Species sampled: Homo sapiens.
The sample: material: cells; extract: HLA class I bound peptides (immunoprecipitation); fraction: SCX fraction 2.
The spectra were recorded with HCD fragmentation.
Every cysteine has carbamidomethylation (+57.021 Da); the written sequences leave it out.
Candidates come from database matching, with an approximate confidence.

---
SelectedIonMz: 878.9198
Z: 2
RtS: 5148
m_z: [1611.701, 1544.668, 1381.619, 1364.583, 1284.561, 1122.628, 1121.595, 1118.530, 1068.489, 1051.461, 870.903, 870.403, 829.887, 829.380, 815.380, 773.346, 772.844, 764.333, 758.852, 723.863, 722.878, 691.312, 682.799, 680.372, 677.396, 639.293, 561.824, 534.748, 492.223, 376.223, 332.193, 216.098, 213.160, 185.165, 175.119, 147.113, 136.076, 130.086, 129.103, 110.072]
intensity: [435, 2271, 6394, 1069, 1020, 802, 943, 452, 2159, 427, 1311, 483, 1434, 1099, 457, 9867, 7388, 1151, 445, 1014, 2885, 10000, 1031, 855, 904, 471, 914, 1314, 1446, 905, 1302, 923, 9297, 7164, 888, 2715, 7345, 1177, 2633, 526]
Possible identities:
* VIYPTDSRGEFCGQK (prob. 0.99)
Mods: only the fixed ones
Precursor error: +0.0 ppm
Protein: Choline transporter-like protein 2 (SLC44A2, Q8IWA5)
Protein positions: 63-77
Protein's organism: Homo sapiens
Residues whose order the peaks leave open: T5-D6, S7-E10, G13-Q14
Identified fragments:
691.312: y12++
773.346: y13++ isotope
213.160: b2
772.844: y13++
136.076: Imm-Y
185.165: a2
1381.619: y12
147.113: y1
129.103: y1-H2O
1544.668: y13
1068.489: y9
492.223: y4
829.887: y14++ isotope
534.748: y9++
332.193: y3
130.086: y1-NH3
764.333: y13-NH3++
829.380: y14++
1364.583: y12-NH3
682.799: y12-NH3++
1284.561: y11
376.223: b3
870.403: p-NH3++
639.293: y5
1051.461: y9-NH3